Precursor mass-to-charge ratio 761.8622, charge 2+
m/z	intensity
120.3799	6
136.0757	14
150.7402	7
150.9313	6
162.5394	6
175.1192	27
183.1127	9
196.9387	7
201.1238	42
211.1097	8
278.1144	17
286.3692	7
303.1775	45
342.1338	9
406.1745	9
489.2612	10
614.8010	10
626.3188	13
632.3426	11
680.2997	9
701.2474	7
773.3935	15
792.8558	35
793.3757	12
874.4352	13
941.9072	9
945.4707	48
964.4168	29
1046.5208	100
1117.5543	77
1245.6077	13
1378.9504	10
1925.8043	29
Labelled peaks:
- Imm-Y, 136.0757
- y1, 175.1192
- b2, 278.1144
- b3, 406.1745
- y3, 489.2612
- y10-NH3(2+), 614.8010
- y4, 626.3188
- y5, 773.3935
- y6, 874.4352
- y7, 945.4707
- y8, 1046.5208
- y9, 1117.5543
- y10, 1245.6077
ID: YNQATATFHQWR
Probability: 99%
Mods: none | Theoretical neutral mass: 1521.7113 Da | Precursor error: -1.0 ppm | Matched intensity: 55% | Backbone bonds with an ion: 9 of 11 | Observed mass: 1521.710 Da | Order not fixed by the main ion series: Y1-N2, Q10-W11

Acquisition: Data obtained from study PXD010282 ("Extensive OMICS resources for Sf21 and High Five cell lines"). The study covers Spodoptera frugiperda and Trichoplusia ni. Sample details: strain: High Five; material: cells; extract: tryptic peptides, high pH reversed-phase prefractionated; method: MaxQuant Andromeda peak list, HCD FTMS. Protein digestion was performed with trypsin. These are deconvoluted peaks, so an ion of higher charge, the precursor included, can appear at its 1+ m/z.